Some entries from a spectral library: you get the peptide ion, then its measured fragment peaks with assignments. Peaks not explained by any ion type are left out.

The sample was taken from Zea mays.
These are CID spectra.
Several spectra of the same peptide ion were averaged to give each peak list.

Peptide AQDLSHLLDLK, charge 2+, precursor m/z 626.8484
200.100 15 b2
260.190 41 y2
315.122 33 b3
375.223 38 y3
488.295 15 y4
582.806 19 y10-NH3²⁺
583.302 25 y10-NH3²⁺ M+1
601.387 20 y5
634.283 11 b6-H2O
652.293 18 b6
738.433 33 y6
765.371 28 b7
825.469 69 y7
878.463 25 b8
938.550 27 y8
993.485 100 b9
1053.576 67 y9
1106.567 17 b10
Estimated probability: 0.99

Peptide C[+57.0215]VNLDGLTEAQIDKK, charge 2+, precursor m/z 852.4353
260.095 23 b2
275.202 22 y2
343.156 16 internal-NLD
487.232 34 b4
585.222 17 b5-NH3
659.264 26 b6
702.401 21 y6
714.373 21 y13-NH3²⁺
722.880 60 y13²⁺
772.354 64 b7
831.441 49 y7
843.417 16 prec-H2O²⁺
843.909 100 prec-NH3²⁺
932.491 46 y8
1102.590 34 y10
1103.610 25 y10 M+1
1217.626 35 y11
1444.729 28 y13
Estimated probability: 0.99